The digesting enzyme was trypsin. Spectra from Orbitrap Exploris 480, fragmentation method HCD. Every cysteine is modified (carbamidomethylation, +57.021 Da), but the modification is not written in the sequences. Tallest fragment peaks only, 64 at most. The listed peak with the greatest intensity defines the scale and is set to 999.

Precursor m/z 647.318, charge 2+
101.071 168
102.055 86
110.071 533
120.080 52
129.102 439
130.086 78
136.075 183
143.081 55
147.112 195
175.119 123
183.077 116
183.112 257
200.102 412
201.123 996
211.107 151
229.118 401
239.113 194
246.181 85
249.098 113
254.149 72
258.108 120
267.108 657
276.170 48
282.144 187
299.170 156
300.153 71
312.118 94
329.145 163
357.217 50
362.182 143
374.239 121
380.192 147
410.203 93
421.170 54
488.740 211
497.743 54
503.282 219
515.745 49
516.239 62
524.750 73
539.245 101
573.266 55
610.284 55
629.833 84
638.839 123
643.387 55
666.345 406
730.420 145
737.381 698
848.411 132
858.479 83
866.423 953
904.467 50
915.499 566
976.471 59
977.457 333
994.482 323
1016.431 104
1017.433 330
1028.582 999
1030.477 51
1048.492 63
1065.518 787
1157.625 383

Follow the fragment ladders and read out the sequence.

Precursor: m/z 647.318; charge: 2+; neutral mass: 1292.621 Da.

Reading from the C-terminal end, the y series starts at water plus a proton (19.018):
y1 147.112: +128.094 = K
y2 246.181: +99.069 = V
y3 374.239: +128.058 = Q
y4 503.282: +129.043 = E
y5 666.345: +163.063 = Y
y6 737.381: +71.036 = A
y7 866.423: +129.042 = E
y8 994.482: +128.059 = Q
y9 1065.518: +71.036 = A
Remaining mass between the last y ion and MH+: 228.11 = tentatively D + L/I, or E + V, or M + P, order unknown

Stepping through the b ions from the N-terminus, beginning from a proton (1.007):
b2 229.118: +228.111 = tentatively D + L/I, or E + V, or M + P, order unknown
b3 300.153: +71.035 = A

That gives [228.111]AQEAYEQVK; these steps do not settle the rest.

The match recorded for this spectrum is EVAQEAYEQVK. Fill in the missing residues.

The gap of 228.111 is EV, calculated 228.111.
Total: 1292.625 Da calculated, 1292.621 Da from the precursor.

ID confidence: firm
Marked peaks: 101.071 [immonium Q]; 102.055 [a1]; 129.102 [y1-H2O]; 130.086 [y1-NH3]; 136.075 [immonium Y]; 147.112 [y1]; 200.102 [internal-AQ]; 201.123 [a2]; 211.107 [b2-H2O]; 229.118 [b2]; 246.181 [y2]; 258.108 [internal-QE]; 282.144 [b3-H2O]; 299.170 [internal-VAQ]; 300.153 [b3]; 329.145 [internal-AQE]; 374.239 [y3]; 410.203 [b4-H2O]; 421.170 [internal-YEQ]; 488.740 [y8-H2O++]; 497.743 [y8++]; 503.282 [y4]; 524.750 [y9-NH3++]; 539.245 [b5-H2O]; 610.284 [b6-H2O]; 666.345 [y5]; 737.381 [y6]; 848.411 [y7-H2O]; 866.423 [y7]; 976.471 [y8-H2O]; 977.457 [y8-NH3]; 994.482 [y8]; 1048.492 [y9-NH3]; 1065.518 [y9]
Another precursor seems to contribute: HEIGQSAVNALR [z=2] - 175.119 [y1]; 267.108 [b2]; 380.192 [b3]; 643.387 [y6]; 730.420 [y7]; 858.479 [y8]; 915.499 [y9]; 1028.582 [y10]; 1157.625 [y11]